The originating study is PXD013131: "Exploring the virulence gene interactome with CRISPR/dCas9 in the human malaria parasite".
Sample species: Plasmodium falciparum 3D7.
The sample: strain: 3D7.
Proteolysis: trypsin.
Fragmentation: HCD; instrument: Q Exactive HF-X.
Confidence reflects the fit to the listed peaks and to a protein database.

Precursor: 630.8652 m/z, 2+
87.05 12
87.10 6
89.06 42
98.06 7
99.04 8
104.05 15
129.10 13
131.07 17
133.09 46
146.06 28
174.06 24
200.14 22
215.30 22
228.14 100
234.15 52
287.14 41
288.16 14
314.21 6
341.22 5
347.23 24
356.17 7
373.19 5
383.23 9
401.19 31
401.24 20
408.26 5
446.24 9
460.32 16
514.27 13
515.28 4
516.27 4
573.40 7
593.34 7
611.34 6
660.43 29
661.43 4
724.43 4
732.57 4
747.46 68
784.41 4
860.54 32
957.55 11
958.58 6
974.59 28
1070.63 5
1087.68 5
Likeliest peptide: [+42.0106]-MLNLSSLLISK 0.99
Modifications: acetylation on the N-terminus
Precursor error: -0.0 ppm
Explained intensity: 71%
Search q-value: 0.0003
From protein: Uncharacterized protein (PF3D7_0921900, Q8I2T4)
Taxon: Plasmodium falciparum
Measured neutral mass: 1259.716 Da
Order taken from the database: S10-K11
Ion assignments:
234.15 → y2
347.23 → y3
460.32 → y4
573.40 → y5
660.43 → y6
747.46 → y7
860.54 → y8
974.59 → y9
1087.68 → y10
174.06 → b1
287.14 → b2
401.19 → b3
514.27 → b4
129.10 → y1-H2O
146.06 → a1
373.19 → a3
200.14 → internal-LN-CO
228.14 → internal-LN
288.16 → internal-LSS
314.21 → internal-SLL
341.22 → internal-LNL
401.24 → internal-LSSL
104.05 → imm(M)